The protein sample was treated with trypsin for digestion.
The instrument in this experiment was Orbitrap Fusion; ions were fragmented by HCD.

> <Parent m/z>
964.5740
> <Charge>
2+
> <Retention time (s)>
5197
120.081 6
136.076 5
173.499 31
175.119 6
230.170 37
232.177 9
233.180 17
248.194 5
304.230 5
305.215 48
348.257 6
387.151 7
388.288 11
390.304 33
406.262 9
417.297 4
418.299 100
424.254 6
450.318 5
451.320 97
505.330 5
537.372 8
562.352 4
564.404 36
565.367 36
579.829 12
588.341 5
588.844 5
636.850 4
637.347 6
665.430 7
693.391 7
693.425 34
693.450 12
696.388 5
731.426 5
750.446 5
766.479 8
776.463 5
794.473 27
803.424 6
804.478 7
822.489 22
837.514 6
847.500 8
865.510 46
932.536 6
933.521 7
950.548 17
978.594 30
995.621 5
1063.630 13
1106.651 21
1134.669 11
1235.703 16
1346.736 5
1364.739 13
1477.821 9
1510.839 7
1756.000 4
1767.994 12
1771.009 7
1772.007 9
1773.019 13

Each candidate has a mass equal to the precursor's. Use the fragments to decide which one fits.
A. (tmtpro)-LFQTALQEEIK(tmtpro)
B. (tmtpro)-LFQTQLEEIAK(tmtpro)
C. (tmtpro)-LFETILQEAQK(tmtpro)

A
The matched b and y ions number 18 for A, 9 for B and 5 for C.

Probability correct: 0.99
Explained peaks: 120.081: immonium F | 305.215: intact tag | 387.151: int. QEE | 390.304: a1 | 418.299: b1 | 451.320: y1 | 537.372: a2 | 564.404: y2 | 565.367: b2 | 665.430: a3 | 693.425: b3 | 693.450: y3 | 766.479: a4 | 776.463: b4-H2O | 794.473: b4 | 804.478: y4-H2O | 822.489: y4 | 837.514: a5 | 847.500: b5-H2O | 865.510: b5 | 932.536: y5-H2O | 933.521: y5-NH3 | 950.548: y5 | 978.594: b6 | 1063.630: y6 | 1106.651: b7 | 1134.669: y7 | 1235.703: b8 | 1346.736: b9-H2O | 1364.739: b9 | 1477.821: b10 | 1510.839: y10